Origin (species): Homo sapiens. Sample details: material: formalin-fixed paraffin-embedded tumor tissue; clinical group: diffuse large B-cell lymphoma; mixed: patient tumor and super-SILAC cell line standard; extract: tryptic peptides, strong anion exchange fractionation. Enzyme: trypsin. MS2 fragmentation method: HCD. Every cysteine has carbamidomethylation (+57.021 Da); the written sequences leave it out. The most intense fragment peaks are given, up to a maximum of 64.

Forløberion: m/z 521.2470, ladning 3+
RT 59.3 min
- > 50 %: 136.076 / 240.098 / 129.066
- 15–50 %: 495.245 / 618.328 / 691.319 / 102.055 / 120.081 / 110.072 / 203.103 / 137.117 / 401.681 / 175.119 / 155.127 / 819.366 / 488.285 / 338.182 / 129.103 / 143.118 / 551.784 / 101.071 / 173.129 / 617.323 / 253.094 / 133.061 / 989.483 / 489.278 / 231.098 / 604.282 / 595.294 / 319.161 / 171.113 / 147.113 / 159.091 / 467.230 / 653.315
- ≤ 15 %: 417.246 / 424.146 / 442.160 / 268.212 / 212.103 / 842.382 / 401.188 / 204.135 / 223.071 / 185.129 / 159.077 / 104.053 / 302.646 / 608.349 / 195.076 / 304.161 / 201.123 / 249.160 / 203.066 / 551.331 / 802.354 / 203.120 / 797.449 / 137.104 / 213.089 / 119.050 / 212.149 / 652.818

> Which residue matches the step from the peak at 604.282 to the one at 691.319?
Gap: 87.037 | Match: serine (S) | Residue mass: 87.032

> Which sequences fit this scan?
EQDSLGLQSHEYR
Reliability: almost certain

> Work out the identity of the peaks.
101.071 [immonium Q]; 102.055 [a1]; 110.072 [immonium H]; 136.076 [immonium Y]; 143.118 [int. LG-CO]; 171.113 [int. LG]; 173.129 [int. SL-CO]; 175.119 [y1]; 201.123 [int. SL]; 203.066 [int. DS]; 240.098 [b2-H2O]; 302.646 [y4²⁺]; 338.182 [y2]; 401.188 [y6-H2O²⁺]; 401.681 [y6-NH3²⁺]; 442.160 [b4-H2O]; 467.230 [y3]; 495.245 [y8²⁺]; 551.784 [y9²⁺]; 595.294 [y10²⁺]; 604.282 [y4]; 652.818 [y11²⁺]; 691.319 [y5]; 802.354 [y6-NH3]; 819.366 [y6]; 989.483 [y8]

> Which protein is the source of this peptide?
Plexin-D1 (PLXND1, Q9Y4D7), residues 1202 to 1214.

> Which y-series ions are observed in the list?
y1, y2, y3, y4, y5, y6, y8, y9, y10 and y11.

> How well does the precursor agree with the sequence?
A theoretical m/z of 521.2462 puts the error at +1.5 ppm.

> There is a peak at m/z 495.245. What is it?
m/z 495.245 represents y8²⁺, namely the last 8 residues (GLQSHEYR), charge 2+.